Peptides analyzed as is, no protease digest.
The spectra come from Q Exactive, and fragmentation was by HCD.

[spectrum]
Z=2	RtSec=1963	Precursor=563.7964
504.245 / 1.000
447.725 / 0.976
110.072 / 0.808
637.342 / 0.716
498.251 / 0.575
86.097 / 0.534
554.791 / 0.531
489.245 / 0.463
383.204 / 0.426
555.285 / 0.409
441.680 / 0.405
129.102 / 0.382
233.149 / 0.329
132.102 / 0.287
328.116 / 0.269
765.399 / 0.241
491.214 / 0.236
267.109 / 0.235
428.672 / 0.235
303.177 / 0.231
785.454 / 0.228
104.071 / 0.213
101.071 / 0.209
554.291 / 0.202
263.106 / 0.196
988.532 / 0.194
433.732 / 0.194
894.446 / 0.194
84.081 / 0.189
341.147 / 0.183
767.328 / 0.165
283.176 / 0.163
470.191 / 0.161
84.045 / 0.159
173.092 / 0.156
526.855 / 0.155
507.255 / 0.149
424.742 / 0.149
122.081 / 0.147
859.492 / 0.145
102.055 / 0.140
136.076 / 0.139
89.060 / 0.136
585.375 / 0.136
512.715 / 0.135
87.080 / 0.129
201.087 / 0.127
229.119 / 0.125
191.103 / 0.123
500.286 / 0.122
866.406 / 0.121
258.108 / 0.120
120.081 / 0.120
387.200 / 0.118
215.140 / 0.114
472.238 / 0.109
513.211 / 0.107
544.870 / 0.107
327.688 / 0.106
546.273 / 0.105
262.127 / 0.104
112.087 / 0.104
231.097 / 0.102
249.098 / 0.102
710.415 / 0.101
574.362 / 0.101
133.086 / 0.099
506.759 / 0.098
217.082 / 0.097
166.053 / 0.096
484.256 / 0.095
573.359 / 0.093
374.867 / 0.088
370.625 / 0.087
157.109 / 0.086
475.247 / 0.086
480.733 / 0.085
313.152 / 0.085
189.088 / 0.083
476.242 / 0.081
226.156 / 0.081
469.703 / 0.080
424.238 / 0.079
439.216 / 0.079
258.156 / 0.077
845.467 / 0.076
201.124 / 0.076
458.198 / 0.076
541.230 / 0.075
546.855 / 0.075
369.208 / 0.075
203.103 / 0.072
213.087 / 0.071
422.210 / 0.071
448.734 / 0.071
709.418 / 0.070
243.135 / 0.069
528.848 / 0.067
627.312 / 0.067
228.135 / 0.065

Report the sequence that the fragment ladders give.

Precursor (2+) at m/z 563.7964: neutral mass 1125.578 Da.

y series, reading in from the C-terminus, initial value water plus a proton (19.018):
y1 132.102: +113.084 = L/I
y2 233.149: +101.047 = T
y 627.312: +394.163 = a gap that this step does not resolve
End of the y ladder to MH+: 499.27 = a gap that this step does not resolve

The b-ion series, read from the N-terminus, with a start of 1.007 (one proton):
b2 231.097: +230.090 = a gap, perhaps E + T, or M + V
b3 387.200: +156.103 = R
b4 500.286: +113.086 = L/I
b5 637.342: +137.056 = H
b6 765.399: +128.057 = Q
b7 894.446: +129.047 = E
Going from the last b ion to the whole peptide (MH+ minus water): 214.13 = a gap, perhaps L/I + T

These steps get as far as <230.090>RLHQETL, leaving the gaps open. L is written for L/I.

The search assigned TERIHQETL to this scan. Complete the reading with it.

230.090: TE, 230.090 by calculation
Peptide mass: 1125.578 Da (calculated).

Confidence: 99%
Peak identities:
y1	132.102
y2	233.149
y5	627.312
b2	231.097
b3	387.200
b4	500.286
b5	637.342
b6	765.399
b6(2+)	383.204
b7	894.446
b7(2+)	447.725
b8(2+)	498.251
y2-18	215.140
y4-18	472.238
b2-18	213.087
b7-17(2+)	439.216
b8-18(2+)	489.245
a2	203.103
parent-18(2+)	554.791
parent-17(2+)	555.285
imm. E-18	84.045
imm. L/I	86.097
imm. Q	101.071
imm. E	102.055
imm. H	110.072
imm. R-17	112.087